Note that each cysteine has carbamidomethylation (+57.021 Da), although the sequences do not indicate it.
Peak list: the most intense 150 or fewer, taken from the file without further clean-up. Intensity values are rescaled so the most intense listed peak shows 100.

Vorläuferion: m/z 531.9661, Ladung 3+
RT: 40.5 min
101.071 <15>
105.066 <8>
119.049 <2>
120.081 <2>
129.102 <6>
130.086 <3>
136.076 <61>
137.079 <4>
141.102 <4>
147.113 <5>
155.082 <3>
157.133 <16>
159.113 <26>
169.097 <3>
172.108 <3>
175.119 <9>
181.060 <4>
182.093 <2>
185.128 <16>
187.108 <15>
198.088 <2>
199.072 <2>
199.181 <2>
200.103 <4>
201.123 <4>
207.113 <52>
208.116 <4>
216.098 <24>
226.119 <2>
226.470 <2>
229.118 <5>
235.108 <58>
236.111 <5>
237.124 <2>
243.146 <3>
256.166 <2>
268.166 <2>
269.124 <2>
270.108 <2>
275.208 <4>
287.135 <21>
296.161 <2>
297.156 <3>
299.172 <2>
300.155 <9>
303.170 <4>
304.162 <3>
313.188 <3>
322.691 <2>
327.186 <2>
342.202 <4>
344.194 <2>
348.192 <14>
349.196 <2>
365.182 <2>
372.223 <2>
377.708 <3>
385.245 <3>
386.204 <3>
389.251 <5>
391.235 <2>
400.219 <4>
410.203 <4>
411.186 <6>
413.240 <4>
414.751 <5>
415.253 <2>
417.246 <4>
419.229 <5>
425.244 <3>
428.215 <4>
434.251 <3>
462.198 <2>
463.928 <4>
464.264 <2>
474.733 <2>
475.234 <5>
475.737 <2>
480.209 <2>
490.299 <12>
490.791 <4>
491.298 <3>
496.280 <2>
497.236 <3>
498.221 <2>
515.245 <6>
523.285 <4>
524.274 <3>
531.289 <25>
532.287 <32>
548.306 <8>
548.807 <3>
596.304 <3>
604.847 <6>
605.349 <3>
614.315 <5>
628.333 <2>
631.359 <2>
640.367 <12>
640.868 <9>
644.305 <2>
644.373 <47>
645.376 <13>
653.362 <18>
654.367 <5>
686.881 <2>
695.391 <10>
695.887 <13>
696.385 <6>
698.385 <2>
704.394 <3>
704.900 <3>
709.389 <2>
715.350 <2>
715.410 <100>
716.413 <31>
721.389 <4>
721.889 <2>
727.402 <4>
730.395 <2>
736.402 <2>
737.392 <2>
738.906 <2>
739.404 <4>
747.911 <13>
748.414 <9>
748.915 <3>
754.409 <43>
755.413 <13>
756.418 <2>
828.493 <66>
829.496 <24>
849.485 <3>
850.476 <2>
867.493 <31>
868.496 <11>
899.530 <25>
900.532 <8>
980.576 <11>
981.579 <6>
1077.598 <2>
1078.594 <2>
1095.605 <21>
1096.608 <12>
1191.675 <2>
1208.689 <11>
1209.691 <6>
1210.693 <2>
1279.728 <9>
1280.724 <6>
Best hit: VSQALDILTYTNKK (high)
Chemical formula: C71H120N18O23 | Theoretical neutral mass: 1592.8774 Da | Precursor mass error: -0.6 ppm | Measured neutral mass: 1592.876 Da | Residues whose order the peaks leave open: none
Ions assigned: 147.11: y1 | 275.21: y2 | 389.25: y3 | 490.30: y4 | 653.36: y5 | 327.19: y5 2+ | 754.41: y6 | 377.71: y6 2+ | 867.49: y7 | 434.25: y7 2+ | 980.58: y8 | 490.79: y8 2+ | 1095.61: y9 | 548.31: y9 2+ | 1208.69: y10 | 604.85: y10 2+ | 1279.73: y11 | 640.37: y11 2+ | 704.39: y12 2+ | 747.91: y13 2+ | 187.11: b2 | 386.20: b4 | 614.32: b6 | 727.40: b7 | 129.10: y1-H2O | 130.09: y1-NH3 | 372.22: y3-NH3 | 736.40: y6-H2O | 849.49: y7-H2O | 425.24: y7-H2O 2+ | 1077.60: y9-H2O | 631.36: y11-H2O 2+ | 695.39: y12-H2O 2+ | 695.89: y12-NH3 2+ | 738.91: y13-H2O 2+ | 739.40: y13-NH3 2+ | 169.10: b2-H2O | 297.16: b3-H2O | 596.30: b6-H2O | 709.39: b7-H2O | 159.11: a2 | 269.12: internal-SQA-H2O | 287.14: internal-SQA | 300.16: internal-ALD | 313.19: internal-QAL | 342.20: internal-LDI | 344.19: internal-TNK | 400.22: internal-SQAL | 413.24: internal-ALDI | 428.22: internal-QALD | 480.21: internal-TYTN | 101.07: imm. Q | 136.08: imm. Y | 137.08: imm. Y isotope | 491.30: y4 isotope | 548.81: y9 2+ isotope | 605.35: y10 2+ isotope | 640.87: y11 2+ isotope | 654.37: y5 isotope | 696.39: y12-NH3 2+ isotope | 704.90: y12 2+ isotope | 748.41: y13 2+ isotope | 748.92: y13 2+ 2nd isotope | 755.41: y6 isotope | 756.42: y6 2nd isotope | 868.50: y7 isotope | 981.58: y8 isotope | 1078.59: y9-H2O isotope | 1096.61: y9 isotope | 1209.69: y10 isotope | 1210.69: y10 2nd isotope | 1280.72: y11 isotope
Probably co-isolated: YAIALNLER/2 at m/z 531.80, with 175.12: y1 | 235.11: b2 | 304.16: y2 | 348.19: b3 | 417.25: y3 | 419.23: b4 | 531.29: y4 | 644.37: y5 | 715.41: y6 | 828.49: y7 | 899.53: y8

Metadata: The protease used was trypsin. Peptides were fragmented with HCD and the spectra were recorded on Orbitrap Exploris 480.